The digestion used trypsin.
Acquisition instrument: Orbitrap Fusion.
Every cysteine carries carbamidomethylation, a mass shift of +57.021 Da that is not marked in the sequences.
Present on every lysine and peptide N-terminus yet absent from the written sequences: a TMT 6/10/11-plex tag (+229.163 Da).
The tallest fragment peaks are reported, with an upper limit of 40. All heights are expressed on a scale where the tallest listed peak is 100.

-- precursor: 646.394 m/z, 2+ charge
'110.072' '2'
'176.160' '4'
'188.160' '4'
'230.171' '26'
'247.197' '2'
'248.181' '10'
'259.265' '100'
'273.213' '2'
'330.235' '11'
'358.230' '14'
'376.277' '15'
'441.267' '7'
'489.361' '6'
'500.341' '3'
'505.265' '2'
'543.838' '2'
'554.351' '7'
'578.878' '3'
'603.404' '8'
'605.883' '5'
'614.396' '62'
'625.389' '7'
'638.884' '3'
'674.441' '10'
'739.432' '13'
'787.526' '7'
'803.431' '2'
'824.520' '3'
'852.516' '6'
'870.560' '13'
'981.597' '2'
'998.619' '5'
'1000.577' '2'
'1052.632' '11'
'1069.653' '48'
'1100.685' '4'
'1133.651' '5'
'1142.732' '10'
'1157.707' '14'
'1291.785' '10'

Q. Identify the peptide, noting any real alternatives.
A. QM[+15.9949]LANIK (99%)

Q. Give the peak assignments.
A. precursor-CH4SO++ at 614.396 | cleaved tag at 230.171 | y_1+ at 376.277 | b_1+ at 358.230 | b_5-CH4SO+ at 739.432 | y_6-CH4SO+ at 870.560 | a_1+ at 330.235 | precursor+ at 1291.785 | y_4+ at 674.441 | y_3+ at 603.404 | b_4-CH4SO+ at 625.389 | b_3-CH4SO+ at 554.351 | y_5+ at 787.526 | b_2-CH4SO+ at 441.267 | b_6-CH4SO+ at 852.516 | y_2+ at 489.361 | b_2+ at 505.265 | b_5+ at 803.431

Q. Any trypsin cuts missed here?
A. Zero.